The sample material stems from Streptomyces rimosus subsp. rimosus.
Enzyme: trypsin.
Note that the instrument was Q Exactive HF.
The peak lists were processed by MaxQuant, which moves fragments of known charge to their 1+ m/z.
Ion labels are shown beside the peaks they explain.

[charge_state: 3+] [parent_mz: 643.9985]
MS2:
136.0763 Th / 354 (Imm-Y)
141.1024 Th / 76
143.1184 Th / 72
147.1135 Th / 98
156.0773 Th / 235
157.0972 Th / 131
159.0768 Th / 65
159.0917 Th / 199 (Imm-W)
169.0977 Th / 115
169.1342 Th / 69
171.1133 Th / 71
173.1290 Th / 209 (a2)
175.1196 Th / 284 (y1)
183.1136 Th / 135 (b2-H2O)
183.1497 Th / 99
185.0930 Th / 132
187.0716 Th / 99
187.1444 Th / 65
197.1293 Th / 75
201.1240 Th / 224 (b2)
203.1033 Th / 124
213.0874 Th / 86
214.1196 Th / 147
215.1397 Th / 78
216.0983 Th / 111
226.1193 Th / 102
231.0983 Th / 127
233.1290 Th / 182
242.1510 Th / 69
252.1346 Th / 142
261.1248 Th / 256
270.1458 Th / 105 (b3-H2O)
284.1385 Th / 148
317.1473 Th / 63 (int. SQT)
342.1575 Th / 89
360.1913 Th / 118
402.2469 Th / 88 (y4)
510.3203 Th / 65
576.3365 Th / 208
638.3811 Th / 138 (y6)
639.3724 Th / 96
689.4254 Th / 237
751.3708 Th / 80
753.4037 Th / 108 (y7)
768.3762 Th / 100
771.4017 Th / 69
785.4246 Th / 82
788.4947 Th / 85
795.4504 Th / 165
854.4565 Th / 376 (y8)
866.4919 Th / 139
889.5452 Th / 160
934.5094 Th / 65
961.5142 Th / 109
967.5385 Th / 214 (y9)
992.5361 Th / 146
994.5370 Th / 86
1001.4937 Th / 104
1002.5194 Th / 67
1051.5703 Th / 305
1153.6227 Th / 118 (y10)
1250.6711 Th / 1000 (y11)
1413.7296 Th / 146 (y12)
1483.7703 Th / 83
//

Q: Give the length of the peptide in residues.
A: A total of 17 residues.

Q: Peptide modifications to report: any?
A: No.

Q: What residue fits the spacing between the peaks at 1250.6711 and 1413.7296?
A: Gap: 163.0585 | Match: tyrosine (Y) | Residue mass: 163.0633

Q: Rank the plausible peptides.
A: LSSQTYPWLTDHVLGGR, 0.99

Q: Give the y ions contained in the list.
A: y1, y4, y6, y7, y8, y9, y10, y11 and y12.